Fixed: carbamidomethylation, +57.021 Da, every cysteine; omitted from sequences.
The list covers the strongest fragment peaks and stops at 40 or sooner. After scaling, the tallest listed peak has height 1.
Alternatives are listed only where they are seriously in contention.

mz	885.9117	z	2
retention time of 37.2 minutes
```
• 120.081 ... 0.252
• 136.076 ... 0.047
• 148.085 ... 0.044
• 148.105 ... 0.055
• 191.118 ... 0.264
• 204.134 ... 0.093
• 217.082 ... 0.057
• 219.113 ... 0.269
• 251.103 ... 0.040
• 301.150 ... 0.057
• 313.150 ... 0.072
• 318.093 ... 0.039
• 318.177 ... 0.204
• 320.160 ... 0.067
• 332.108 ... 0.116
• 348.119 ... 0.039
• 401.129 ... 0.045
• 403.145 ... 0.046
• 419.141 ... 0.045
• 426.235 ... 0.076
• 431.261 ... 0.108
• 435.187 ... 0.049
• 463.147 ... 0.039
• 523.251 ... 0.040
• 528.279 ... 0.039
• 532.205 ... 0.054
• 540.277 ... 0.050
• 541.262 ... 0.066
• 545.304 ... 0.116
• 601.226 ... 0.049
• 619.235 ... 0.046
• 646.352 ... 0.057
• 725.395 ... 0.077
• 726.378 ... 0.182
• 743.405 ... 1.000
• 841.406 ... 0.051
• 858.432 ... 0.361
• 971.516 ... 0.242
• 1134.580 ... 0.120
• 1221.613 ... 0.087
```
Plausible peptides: {"FATDDSYLDPTNLNGK": "near certain"}
Mods: none
Formula: C77H115N19O29
Precursor mass error: -1.1 ppm
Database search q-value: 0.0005
Observed mass: 1769.809 Da
Order not fixed by the main ion series: F1-A2, G15-K16
Marked peaks:
```
• 120.081 ... 0.252 "F immonium"
• 136.076 ... 0.047 "Y immonium"
• 148.085 ... 0.044 "?"
• 148.105 ... 0.055 "?"
• 191.118 ... 0.264 "a2"
• 204.134 ... 0.093 "y2"
• 217.082 ... 0.057 "int TD"
• 219.113 ... 0.269 "b2"
• 251.103 ... 0.040 "int SY"
• 301.150 ... 0.057 "y3-NH3"
• 313.150 ... 0.072 "int PTN"
• 318.093 ... 0.039 "int DDS"
• 318.177 ... 0.204 "y3"
• 320.160 ... 0.067 "b3"
• 332.108 ... 0.116 "int TDD"
• 348.119 ... 0.039 "?"
• 401.129 ... 0.045 "?"
• 403.145 ... 0.046 "int ATDD"
• 419.141 ... 0.045 "int TDDS"
• 426.235 ... 0.076 "int PTNL"
• 431.261 ... 0.108 "y4"
• 435.187 ... 0.049 "b4"
• 463.147 ... 0.039 "?"
• 523.251 ... 0.040 "?"
• 528.279 ... 0.039 "y5-NH3"
• 532.205 ... 0.054 "b5-H2O"
• 540.277 ... 0.050 "int PTNLN"
• 541.262 ... 0.066 "?"
• 545.304 ... 0.116 "y5"
• 601.226 ... 0.049 "?"
• 619.235 ... 0.046 "b6-H2O"
• 646.352 ... 0.057 "y6"
• 725.395 ... 0.077 "y7-H2O"
• 726.378 ... 0.182 "y7-NH3"
• 743.405 ... 1.000 "y7"
• 841.406 ... 0.051 "y8-NH3"
• 858.432 ... 0.361 "y8"
• 971.516 ... 0.242 "y9"
• 1134.580 ... 0.120 "y10"
• 1221.613 ... 0.087 "y11"
```

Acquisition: Proteins were cut into peptides with trypsin. Recorded on Orbitrap Fusion.